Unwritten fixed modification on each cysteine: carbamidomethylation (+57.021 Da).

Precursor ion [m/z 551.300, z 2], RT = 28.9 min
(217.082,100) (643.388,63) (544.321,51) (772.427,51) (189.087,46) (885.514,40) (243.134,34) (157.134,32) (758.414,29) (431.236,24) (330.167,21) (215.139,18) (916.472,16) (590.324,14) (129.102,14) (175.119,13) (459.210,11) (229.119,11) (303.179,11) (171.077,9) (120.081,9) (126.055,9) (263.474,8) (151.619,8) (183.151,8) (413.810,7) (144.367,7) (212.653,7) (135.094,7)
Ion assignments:
mz,ion
175.119,y1
189.087,a2
215.139,internal EL-CO
217.082,b2
229.119,internal EV
243.134,internal EL
303.179,y2
330.167,b3
431.236,y3
459.210,b4
544.321,y4
643.388,y5
772.427,y6
885.514,y7
Candidates, best first:
* SELEVLQQR - 99%
Share of listed intensity explained: 73%
Cleavages seen: 7 of 8
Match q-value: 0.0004
Protein: Pericentrin (PCNT, O95613)

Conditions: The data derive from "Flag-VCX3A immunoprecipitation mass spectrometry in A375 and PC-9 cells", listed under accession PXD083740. Species of origin: Homo sapiens. Sample conditions: material: nuclear extract; genotype: doxycycline-inducible 3xFlag-VCX3A; extract: anti-Flag immunoprecipitate. The sample was digested using trypsin. The peptide ions were fragmented by HCD; the mass spectrometer was Q Exactive HF.